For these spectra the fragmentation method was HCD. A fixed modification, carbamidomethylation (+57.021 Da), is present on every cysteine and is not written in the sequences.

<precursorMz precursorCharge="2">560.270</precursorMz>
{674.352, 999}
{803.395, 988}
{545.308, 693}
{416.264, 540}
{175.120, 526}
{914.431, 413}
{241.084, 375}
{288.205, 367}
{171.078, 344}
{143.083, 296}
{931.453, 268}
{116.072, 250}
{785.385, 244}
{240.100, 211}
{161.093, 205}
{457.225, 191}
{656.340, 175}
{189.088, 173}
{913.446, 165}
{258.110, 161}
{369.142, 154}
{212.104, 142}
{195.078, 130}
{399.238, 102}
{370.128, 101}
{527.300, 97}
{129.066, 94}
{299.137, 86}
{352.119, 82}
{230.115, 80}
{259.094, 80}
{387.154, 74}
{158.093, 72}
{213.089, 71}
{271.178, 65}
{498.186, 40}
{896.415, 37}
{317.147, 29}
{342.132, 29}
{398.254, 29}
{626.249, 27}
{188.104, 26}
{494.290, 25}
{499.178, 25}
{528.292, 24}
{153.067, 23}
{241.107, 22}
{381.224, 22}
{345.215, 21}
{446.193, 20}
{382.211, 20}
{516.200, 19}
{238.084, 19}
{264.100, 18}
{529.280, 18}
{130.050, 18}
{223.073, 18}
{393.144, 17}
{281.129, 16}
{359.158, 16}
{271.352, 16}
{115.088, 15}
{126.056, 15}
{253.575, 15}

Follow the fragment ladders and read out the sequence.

The precursor has m/z 560.270 and charge 2+, which gives a neutral mass of 1118.525 Da.

y ions read from the C-terminal end; the starting point is water plus a proton (19.018):
y1 175.120: +156.102 = R
y2 288.205: +113.085 = L/I
y3 416.264: +128.059 = Q
y4 545.308: +129.044 = E
y5 674.352: +129.044 = E
y6 803.395: +129.043 = E
y7 931.453: +128.058 = Q
Subtracting the last y ion from MH+: 188.08 = a gap consistent with G + M, or S + T

We read the b series from the N-terminus, starting from a proton (1.007):
b2 189.088: +188.081 = a gap consistent with G + M, or S + T
b3 317.147: +128.059 = Q
b4 446.193: +129.046 = E

Combined: <gap 188.081>QEEEQLR. These steps give only the mass of each gap. Any L could be I.

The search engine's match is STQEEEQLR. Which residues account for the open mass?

ST accounts for the 188.081 gap (calc. 188.080).
Calculated mass 1118.520 Da; observed 1118.525 Da.

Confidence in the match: 99%
Fragment annotation: [(158.093, "y1-NH3"), (161.093, "a2"), (171.078, "b2-H2O"), (175.120, "y1"), (189.088, "b2"), (212.104, "internal TQ-H2O"), (230.115, "internal TQ"), (240.100, "internal QE-H2O"), (241.084, "internal EE-H2O"), (258.110, "internal QE"), (259.094, "internal EE"), (271.178, "y2-NH3"), (288.205, "y2"), (299.137, "b3-H2O"), (317.147, "b3"), (359.158, "internal TQE"), (369.142, "internal QEE-H2O"), (387.154, "internal QEE"), (398.254, "y3-H2O"), (399.238, "y3-NH3"), (416.264, "y3"), (446.193, "b4"), (457.225, "y7-H2O++"), (516.200, "internal QEEE"), (527.300, "y4-H2O"), (545.308, "y4"), (656.340, "y5-H2O"), (674.352, "y5"), (785.385, "y6-H2O"), (803.395, "y6"), (913.446, "y7-H2O"), (914.431, "y7-NH3"), (931.453, "y7")]